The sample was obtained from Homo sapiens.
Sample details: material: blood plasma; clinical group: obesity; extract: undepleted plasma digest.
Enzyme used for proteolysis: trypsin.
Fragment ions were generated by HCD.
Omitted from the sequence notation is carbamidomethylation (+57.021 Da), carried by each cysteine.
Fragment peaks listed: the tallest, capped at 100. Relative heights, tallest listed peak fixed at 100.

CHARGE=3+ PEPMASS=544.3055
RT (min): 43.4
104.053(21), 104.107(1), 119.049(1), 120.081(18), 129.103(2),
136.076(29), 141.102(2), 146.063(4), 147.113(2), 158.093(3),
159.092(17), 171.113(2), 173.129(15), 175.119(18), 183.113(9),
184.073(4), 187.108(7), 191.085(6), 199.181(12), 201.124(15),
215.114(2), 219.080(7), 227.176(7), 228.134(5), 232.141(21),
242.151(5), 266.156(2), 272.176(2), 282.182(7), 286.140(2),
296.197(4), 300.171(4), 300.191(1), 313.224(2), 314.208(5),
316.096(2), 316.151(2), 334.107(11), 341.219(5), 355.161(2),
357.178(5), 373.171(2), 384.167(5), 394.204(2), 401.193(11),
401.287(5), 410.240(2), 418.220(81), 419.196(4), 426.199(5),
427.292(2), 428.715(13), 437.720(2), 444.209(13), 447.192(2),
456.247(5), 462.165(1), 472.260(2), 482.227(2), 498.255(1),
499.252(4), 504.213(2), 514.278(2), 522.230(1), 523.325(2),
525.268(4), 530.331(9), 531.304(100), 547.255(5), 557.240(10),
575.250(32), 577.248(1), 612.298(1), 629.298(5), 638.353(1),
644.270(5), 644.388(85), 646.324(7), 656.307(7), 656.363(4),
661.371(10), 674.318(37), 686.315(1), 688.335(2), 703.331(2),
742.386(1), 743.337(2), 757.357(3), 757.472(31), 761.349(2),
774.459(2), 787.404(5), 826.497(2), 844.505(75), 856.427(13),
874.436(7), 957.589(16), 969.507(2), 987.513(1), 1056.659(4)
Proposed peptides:
1. MSDLGAVISLLLWGR - near certain
Chemical formula: C74H123N19O20S
Monoisotopic mass: 1629.8912 Da
Precursor mass error: +2.1 ppm
Intensity explained: 80%
Protein match: Haptoglobin-related protein (HPR, P00739)
Observed mass: 1629.895 Da
Stretches of unproven order: M1-S2
What each peak is: 104.05 -> imm M, 158.09 -> y_1-NH3, 159.09 -> imm W, 171.11 -> int(LG), 173.13 -> int(IS-CO), 175.12 -> y_1, 183.11 -> int(IS-H2O), 191.09 -> a_2, 199.18 -> int(LL-CO), 201.12 -> int(IS), 215.11 -> y_2-NH3, 219.08 -> b_2, 227.18 -> int(LL), 228.13 -> int(GAV), 232.14 -> y_2, 242.15 -> int(LGA), 266.16 -> y_4^2, 272.18 -> int(LW-CO), 282.18 -> int(VIS-H2O), 286.14 -> int(DLG), 296.20 -> int(ISL-H2O), 300.17 -> int(LW), 300.19 -> int(VIS), 314.21 -> int(ISL), 316.10 -> b_3-H2O, 316.15 -> int(SDL), 334.11 -> b_3, 341.22 -> int(LGAV), 357.18 -> int(DLGA), 373.17 -> int(SDLG), 401.19 -> y_3-NH3, 418.22 -> y_3, 419.20 -> a_4, 427.29 -> int(ISLL), 447.19 -> b_4, 504.21 -> b_5, 514.28 -> y_4-NH3, 531.30 -> y_4, 547.26 -> a_6, 557.24 -> b_6-H2O, 575.25 -> b_6, 644.39 -> y_5, 646.32 -> a_7, 656.31 -> b_7-H2O, 674.32 -> b_7, 757.47 -> y_6, 787.40 -> b_8, 826.50 -> y_7-H2O, 844.51 -> y_7, 856.43 -> b_9-H2O, 874.44 -> b_9, 957.59 -> y_8, 969.51 -> b_10-H2O, 987.51 -> b_10, 1056.66 -> y_9